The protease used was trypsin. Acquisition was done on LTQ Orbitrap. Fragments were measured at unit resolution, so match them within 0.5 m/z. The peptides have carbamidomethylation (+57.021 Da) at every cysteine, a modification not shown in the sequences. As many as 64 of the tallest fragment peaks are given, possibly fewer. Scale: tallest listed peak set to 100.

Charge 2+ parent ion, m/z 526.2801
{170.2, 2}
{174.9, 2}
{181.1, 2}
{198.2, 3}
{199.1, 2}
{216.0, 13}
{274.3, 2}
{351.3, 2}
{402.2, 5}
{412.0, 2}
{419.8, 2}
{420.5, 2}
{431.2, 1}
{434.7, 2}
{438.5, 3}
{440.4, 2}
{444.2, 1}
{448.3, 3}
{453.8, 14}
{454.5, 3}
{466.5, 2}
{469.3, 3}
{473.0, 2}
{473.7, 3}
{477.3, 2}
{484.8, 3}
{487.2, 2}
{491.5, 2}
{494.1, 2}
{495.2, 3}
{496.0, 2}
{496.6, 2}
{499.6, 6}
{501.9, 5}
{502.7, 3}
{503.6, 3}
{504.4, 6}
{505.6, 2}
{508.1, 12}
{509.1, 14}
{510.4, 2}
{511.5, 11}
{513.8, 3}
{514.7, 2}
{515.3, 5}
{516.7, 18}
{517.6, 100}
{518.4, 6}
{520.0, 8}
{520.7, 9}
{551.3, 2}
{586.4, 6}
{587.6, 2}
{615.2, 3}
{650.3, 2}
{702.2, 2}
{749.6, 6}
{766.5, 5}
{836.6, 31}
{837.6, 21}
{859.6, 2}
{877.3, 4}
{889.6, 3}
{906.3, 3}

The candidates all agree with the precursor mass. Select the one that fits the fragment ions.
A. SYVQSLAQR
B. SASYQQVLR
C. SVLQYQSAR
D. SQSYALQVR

D.

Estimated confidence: secure, 99%
Assignments: y2 274.3; y3 402.2; y4 515.3; y5 586.4; y7 836.6; b2 216.0; b8 877.3; b2-18 198.2; b4-18 448.3; a5 509.1; parent-18^2+ 517.6; y5 13C 587.6; y7 13C 837.6